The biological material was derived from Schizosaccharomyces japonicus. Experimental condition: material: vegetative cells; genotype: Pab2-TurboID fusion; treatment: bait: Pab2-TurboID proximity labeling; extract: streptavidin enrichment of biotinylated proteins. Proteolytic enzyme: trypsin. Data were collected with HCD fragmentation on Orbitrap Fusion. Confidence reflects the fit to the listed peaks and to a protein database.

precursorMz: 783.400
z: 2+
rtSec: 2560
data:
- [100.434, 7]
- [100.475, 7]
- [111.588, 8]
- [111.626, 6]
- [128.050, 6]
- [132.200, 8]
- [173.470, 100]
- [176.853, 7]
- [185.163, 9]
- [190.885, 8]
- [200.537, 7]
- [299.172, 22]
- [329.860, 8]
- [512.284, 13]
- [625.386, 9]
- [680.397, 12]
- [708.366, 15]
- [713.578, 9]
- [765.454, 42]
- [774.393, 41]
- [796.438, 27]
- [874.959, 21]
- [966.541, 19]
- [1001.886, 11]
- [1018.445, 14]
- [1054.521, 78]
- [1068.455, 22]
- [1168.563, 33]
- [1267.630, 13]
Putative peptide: QAVVNPENTFFATK - 0.60
Measured neutral mass: 1564.785 Da
Ions assigned:
b3+ 299.172
b5+ 512.284
precursor-H2O++ 774.393
y9+ 1054.521
y10+ 1168.563
y11+ 1267.630